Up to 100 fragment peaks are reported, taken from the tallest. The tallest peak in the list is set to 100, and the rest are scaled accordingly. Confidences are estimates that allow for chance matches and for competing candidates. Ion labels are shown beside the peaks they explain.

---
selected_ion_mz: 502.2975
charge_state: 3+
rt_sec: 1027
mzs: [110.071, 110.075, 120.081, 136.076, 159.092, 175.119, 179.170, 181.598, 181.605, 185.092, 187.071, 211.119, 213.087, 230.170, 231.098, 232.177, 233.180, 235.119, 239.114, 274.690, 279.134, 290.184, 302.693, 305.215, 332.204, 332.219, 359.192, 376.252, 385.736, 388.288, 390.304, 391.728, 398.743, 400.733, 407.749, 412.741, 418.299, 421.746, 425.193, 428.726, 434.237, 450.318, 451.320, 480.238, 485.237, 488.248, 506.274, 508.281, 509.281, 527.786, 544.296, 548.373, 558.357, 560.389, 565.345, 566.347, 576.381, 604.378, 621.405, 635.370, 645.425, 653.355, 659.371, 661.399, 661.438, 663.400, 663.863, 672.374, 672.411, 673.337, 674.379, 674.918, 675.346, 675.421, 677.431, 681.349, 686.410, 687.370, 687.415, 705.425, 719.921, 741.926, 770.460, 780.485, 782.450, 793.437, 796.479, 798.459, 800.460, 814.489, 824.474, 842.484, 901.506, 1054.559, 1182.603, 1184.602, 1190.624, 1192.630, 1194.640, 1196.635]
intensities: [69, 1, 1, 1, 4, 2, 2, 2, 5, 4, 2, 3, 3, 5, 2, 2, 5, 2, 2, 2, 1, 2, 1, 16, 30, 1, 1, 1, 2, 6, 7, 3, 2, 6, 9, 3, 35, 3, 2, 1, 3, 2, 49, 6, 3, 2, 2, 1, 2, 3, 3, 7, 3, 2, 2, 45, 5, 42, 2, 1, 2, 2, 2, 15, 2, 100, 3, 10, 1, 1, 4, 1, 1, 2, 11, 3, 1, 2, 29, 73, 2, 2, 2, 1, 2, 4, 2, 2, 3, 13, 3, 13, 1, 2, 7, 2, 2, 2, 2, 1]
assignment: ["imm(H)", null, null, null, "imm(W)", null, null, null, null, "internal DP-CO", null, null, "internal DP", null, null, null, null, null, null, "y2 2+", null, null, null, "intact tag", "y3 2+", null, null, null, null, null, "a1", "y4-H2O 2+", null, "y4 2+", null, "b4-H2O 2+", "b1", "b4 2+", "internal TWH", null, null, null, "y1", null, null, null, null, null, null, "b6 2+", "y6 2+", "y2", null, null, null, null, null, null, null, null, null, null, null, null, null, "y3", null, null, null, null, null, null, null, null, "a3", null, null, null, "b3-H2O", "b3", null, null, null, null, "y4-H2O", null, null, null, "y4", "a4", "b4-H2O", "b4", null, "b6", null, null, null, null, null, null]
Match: [TMTpro]-LTWHDPK[TMTpro] (confidence 45%) / [TMTpro]-TLWHDPK[TMTpro] (confidence 20%)
Two adjacent residues could be the other way round.
Measured neutral mass: 1503.871 Da

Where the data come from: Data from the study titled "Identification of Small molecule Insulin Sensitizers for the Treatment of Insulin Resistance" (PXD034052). The biological source of the sample is Mus musculus. Sample details: multiplex: pooled TMTpro-16plex channels of mixed experimental conditions. Proteolytic enzyme: trypsin. Measured on Orbitrap Eclipse (HCD).